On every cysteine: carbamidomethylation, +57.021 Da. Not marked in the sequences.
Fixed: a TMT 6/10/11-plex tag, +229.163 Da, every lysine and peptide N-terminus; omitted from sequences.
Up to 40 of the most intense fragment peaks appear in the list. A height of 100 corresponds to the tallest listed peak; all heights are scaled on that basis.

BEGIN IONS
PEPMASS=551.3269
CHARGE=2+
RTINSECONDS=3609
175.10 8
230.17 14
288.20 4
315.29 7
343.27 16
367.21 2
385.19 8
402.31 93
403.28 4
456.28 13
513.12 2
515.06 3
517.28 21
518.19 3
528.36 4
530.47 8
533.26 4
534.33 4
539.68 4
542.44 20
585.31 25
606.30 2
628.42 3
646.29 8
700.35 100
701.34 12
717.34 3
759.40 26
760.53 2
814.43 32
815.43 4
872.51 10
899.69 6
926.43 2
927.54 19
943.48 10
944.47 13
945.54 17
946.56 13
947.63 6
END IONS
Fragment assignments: 175.10: y_1; 288.20: y_2; 315.29: a_1; 343.27: b_1; 385.19: y_3-NH3; 402.31: y_3; 403.28: y_3 13C; 456.28: b_2; 517.28: y_4; 518.19: y_4 13C; 542.44: parent-H2O^2; 585.31: b_3; 628.42: y_5-H2O; 646.29: y_5; 700.35: b_4; 701.34: b_4 13C; 759.40: y_6; 760.53: y_6 13C; 814.43: b_5; 815.43: b_5 13C; 927.54: b_6
Rank 1: LLEDNIR
Match confidence: 0.99
Formula: C45[13C]4H85N12[15N]O15
Theoretical neutral mass: 1100.6393 Da
Explained intensity: 77%
Bond coverage: 6 of 6
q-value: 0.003
From protein: Ceruloplasmin (CP, P00450)
Residues: 592-598
Species: Homo sapiens
Neutral mass: 1100.639 Da
Peptide ends: one end was not made by the enzyme
Order not shown by the fragments: none

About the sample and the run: Sample species: Homo sapiens. Recorded for this sample: material: bronchoalveolar lavage fluid supernatant; mixed groups: active TB pretreatment and end of treatment in one TMT set; extract: albumin and IgG depleted, C18 StageTip fractionated peptides; fraction: fraction 2. Enzyme used for proteolysis: trypsin. MS instrument: Orbitrap Fusion Lumos | fragmentation: CID. Expect fragment mass errors of up to 0.5 m/z.